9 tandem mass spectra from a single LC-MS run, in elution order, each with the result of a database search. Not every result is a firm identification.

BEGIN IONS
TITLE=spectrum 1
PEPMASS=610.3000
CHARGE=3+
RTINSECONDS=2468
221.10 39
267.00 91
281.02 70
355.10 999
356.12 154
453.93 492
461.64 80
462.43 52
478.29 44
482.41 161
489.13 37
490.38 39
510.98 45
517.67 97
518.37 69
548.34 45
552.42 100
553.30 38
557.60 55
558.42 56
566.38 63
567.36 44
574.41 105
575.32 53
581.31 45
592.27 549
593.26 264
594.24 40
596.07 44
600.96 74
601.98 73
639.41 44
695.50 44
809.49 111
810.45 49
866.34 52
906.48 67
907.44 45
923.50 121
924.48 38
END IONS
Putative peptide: VGP[+15.9949]P[+15.9949]GPSGNAGPP[+15.9949]GPP[+15.9949]GPAGK
Confidence in the match: very low, 25%
Next best: VGPP[+15.9949]GP[+15.9949]SGNAGPP[+15.9949]GPP[+15.9949]GPAGK [very low, 10%]; other [moderate, 65%]
The doubt is over which residue is modified.
Ions assigned, assuming the first: 639.41 = y7, 809.49 = y9, 453.93 = y10++, 482.41 = y11++, 517.67 = y12++, 695.50 = y16++, 866.34 = b10, 923.50 = b11, 510.98 = b12++, 355.10 = y4-NH3 or a4, 810.45 = y9 isotope, 924.48 = b11 isotope

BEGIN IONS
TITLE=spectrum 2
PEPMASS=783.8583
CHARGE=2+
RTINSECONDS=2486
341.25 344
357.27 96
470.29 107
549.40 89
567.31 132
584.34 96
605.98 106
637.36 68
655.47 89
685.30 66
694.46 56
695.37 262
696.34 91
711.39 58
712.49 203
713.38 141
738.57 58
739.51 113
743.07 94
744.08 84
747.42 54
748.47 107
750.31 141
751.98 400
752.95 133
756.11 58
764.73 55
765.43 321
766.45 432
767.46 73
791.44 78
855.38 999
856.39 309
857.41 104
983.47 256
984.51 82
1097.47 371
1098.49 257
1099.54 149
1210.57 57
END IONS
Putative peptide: AGEVINQPM[+15.9949]M[+31.9898]MAAR
Confidence in the match: very low, 10%
Next best: AGEVINQPMM[+15.9949]M[+31.9898]AAR [very low, 10%]; AGEVINQPM[+15.9949]MM[+31.9898]AAR [very low, 10%]; other [moderate, 70%]
The doubt is over which residue is modified.
Ions assigned, assuming the first: 855.38 = y7, 983.47 = y8, 1097.47 = y9, 549.40 = y9++, 1210.57 = y10, 605.98 = y10++, 655.47 = y11++, 748.47 = y13++, 357.27 = b4, 470.29 = b5, 584.34 = b6, 712.49 = b7, 739.51 = y13-H2O++, 567.31 = b6-NH3, 694.46 = b7-H2O, 695.37 = b7-NH3, 791.44 = b8-H2O, 696.34 = b7-NH3 isotope, 856.39 = y7 isotope, 984.51 = y8 isotope, 1098.49 = y9 isotope

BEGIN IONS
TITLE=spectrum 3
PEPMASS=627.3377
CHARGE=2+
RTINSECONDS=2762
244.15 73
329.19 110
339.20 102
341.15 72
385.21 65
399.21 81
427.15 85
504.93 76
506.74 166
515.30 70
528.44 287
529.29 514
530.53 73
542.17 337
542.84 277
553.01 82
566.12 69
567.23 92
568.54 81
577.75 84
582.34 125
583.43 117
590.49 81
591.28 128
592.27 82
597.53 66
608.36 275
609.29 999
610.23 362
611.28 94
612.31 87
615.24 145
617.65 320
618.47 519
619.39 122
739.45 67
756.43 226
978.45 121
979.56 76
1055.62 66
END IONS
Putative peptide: VVAEVQIC[+71.0371]HGK
Confidence in the match: moderate, 70%
Next best: other [very low, 30%]
Ions assigned: 341.15 = y3, 515.30 = y4, 756.43 = y6, 1055.62 = y9, 528.44 = y9++, 577.75 = y10++, 399.21 = b4, 608.36 = b6-H2O, 609.29 = b6-NH3, 618.47 = parent-H2O++, 610.23 = b6-NH3 isotope

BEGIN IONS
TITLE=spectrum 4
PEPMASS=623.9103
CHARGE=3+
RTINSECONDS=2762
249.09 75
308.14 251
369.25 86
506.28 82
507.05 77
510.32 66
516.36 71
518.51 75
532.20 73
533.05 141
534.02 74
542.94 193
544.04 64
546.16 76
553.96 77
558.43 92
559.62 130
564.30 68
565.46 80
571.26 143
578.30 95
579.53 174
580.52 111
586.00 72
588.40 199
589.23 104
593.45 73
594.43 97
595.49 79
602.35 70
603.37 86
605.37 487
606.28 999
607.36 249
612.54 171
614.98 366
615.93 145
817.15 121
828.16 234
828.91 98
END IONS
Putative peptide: unassigned

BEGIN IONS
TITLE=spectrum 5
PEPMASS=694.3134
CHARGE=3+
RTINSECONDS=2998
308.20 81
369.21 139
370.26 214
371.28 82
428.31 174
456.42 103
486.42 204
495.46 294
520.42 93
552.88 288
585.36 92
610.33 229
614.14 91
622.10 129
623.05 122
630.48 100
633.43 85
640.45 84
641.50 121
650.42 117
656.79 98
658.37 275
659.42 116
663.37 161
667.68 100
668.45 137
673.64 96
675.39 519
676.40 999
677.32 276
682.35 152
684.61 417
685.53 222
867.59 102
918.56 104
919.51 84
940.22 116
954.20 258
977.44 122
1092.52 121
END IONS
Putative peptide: IAYQRN[+0.9840]DDDEEEAARER
Confidence in the match: moderate, 65%
Next best: IAYQ[+0.9840]RNDDDEEEAARER [very low, 25%]
The doubt is over which residue is modified.
Ions assigned, assuming the first: 495.46 = y8++, 552.88 = y9++, 610.33 = y10++, 667.68 = y11++, 867.59 = y14++, 656.79 = y16+++, 977.44 = b8, 1092.52 = b9, 675.39 = b11++, 954.20 = b16++, 585.36 = y5-NH3

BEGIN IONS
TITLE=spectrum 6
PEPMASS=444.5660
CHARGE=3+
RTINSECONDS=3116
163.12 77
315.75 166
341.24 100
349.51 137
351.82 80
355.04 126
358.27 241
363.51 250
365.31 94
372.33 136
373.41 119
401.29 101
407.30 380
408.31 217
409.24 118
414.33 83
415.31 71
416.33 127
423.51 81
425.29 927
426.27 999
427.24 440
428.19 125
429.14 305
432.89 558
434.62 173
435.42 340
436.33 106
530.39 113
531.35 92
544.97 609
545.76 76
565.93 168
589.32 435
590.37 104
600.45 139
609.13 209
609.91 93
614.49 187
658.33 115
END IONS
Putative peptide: NSKN[+0.9840]QGIEEALK
Confidence in the match: very low, 35%
Next best: NSKNQ[+0.9840]GIEEALK [very low, 5%]; other [low, 60%]
The doubt is over which residue is modified.
Ions assigned, assuming the first: 589.32 = y5, 351.82 = y6++, 565.93 = y10++, 315.75 = b6++, 372.33 = b7++, 590.37 = y5 isotope

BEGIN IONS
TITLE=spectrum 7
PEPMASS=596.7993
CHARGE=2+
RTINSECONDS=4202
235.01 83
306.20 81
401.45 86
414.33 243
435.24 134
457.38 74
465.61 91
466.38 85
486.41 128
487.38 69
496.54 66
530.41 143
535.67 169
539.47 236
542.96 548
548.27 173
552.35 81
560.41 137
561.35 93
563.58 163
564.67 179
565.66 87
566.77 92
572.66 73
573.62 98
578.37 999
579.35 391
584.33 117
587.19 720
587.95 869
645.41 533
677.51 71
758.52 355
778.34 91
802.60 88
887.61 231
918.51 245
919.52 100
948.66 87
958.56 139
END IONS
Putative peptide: M[+15.9949]SAEIN[+0.9840]EIIR
Confidence in the match: very high, 98%
PTMs: oxidation on M1 and deamidation on N6
Formula: C49H85N13O19S
Theoretical neutral mass: 1191.5805 Da
Backbone bonds with an ion: 6 of 9
Order taken from the database: M1-S2, I8-R10
Ions assigned: 401.45 = y3, 530.41 = y4, 645.41 = y5, 758.52 = y6, 887.61 = y7, 958.56 = y8, 235.01 = b2, 306.20 = b3, 435.24 = b4, 548.27 = b5, 587.95 = parent-H2O++

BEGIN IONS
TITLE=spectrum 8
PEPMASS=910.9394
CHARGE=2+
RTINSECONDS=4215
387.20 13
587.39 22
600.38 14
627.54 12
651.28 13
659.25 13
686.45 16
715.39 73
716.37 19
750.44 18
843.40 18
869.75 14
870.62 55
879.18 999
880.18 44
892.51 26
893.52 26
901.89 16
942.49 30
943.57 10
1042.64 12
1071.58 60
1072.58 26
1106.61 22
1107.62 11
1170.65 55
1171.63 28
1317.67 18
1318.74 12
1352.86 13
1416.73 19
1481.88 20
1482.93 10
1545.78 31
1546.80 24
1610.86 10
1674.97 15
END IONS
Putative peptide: RGSIGEN[+0.9840]QVEVM[+15.9949]VEEK
Confidence in the match: high, 95%
PTMs: deamidation on N7 and oxidation on M12
Formula: C74H125N21O30S
Theoretical neutral mass: 1819.8622 Da
Backbone bonds with an ion: 9 of 15
Order taken from the database: R1-E6, E15-K16
Ions assigned: 750.44 = y6, 1106.61 = y9, 600.38 = b6, 715.39 = b7, 843.40 = b8, 942.49 = b9, 1071.58 = b10, 1170.65 = b11, 1317.67 = b12, 1416.73 = b13, 1545.78 = b14, 716.37 = b7 isotope, 943.57 = b9 isotope, 1072.58 = b10 isotope, 1107.62 = y9 isotope, 1171.63 = b11 isotope, 1318.74 = b12 isotope, 1546.80 = b14 isotope

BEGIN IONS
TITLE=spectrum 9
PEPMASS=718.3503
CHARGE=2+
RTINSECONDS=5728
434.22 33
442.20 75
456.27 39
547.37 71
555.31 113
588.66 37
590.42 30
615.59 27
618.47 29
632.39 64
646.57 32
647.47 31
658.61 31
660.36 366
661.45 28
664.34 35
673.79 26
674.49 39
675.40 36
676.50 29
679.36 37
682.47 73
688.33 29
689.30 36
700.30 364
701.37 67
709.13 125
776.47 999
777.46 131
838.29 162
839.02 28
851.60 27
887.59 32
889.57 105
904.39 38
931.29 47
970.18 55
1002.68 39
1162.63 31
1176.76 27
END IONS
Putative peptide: C[+71.0371]VC[+57.0215]LLPPQC[+57.0215]FK
Confidence in the match: moderate, 65%
Next best: other [very low, 35%]
Ions assigned: 679.36 = y5, 776.47 = y6, 889.57 = y7, 1002.68 = y8, 1162.63 = y9, 434.22 = b3, 547.37 = b4, 660.36 = b5, 632.39 = a5, 709.13 = parent-H2O++, 777.46 = y6 isotope

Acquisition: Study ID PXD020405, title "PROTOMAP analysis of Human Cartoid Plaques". Sampled organism(s): Homo sapiens. Experimental condition: material: carotid atherosclerotic plaque tissue; clinical group: carotid atherosclerosis; method: SDS-PAGE in-gel tryptic digest, label-free LC-MS/MS; fraction: gel band 4. Digestion was done with trypsin. Fragmentation by CID. Fragment m/z values are accurate only to about 0.5.